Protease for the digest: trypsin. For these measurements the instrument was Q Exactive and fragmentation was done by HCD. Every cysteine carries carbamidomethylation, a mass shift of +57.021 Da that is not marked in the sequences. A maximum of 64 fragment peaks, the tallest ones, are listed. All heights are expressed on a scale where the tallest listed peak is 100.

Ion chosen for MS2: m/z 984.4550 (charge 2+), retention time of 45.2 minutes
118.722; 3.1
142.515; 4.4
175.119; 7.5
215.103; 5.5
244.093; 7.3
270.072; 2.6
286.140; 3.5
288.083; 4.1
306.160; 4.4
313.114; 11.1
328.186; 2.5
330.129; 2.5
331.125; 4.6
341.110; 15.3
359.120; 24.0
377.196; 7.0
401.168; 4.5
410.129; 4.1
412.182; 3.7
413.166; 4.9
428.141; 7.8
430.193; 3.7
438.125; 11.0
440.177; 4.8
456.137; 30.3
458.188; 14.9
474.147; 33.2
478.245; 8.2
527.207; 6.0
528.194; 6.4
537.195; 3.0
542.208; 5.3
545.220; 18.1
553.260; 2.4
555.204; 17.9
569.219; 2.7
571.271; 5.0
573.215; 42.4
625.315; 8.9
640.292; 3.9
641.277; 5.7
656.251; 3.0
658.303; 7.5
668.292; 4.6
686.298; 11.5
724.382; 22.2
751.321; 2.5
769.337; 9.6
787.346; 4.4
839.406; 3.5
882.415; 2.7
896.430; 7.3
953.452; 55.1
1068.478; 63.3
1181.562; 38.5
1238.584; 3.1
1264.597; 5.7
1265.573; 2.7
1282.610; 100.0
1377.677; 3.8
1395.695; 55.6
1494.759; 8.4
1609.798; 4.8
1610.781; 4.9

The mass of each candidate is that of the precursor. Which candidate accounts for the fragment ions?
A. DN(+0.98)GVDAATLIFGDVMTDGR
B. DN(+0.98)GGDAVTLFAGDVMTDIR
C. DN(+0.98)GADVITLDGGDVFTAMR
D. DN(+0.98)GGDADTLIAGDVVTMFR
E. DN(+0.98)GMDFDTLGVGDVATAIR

Choose C, DN(+0.98)GADVITLDGGDVFTAMR. Compare the matched b and y ions: 4 for A, 2 for B, 21 for C, 2 for D and 2 for E.

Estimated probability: 0.98
Peak identities: {"175.119": "y(1)", "215.103": "int. DV", "244.093": "int. N(+0.98)GA", "270.072": "b(3)-H2O", "286.140": "int. ADV", "288.083": "b(3)", "306.160": "y(2)", "328.186": "int. DVI", "331.125": "a(4)", "341.110": "b(4)-H2O", "359.120": "b(4)", "377.196": "y(3)", "456.137": "b(5)-H2O", "474.147": "b(5)", "478.245": "y(4)", "545.220": "a(6)", "555.204": "b(6)-H2O", "573.215": "b(6)", "625.315": "y(5)", "658.303": "a(7)", "668.292": "b(7)-H2O", "686.298": "b(7)", "724.382": "y(6)", "769.337": "b(8)-H2O", "787.346": "b(8)", "839.406": "y(7)", "882.415": "b(9)-H2O", "896.430": "y(8)", "953.452": "y(9)", "1068.478": "y(10)", "1181.562": "y(11)", "1264.597": "y(12)-H2O", "1265.573": "y(12)-NH3", "1282.610": "y(12)", "1377.677": "y(13)-H2O", "1395.695": "y(13)", "1494.759": "y(14)", "1609.798": "y(15)"}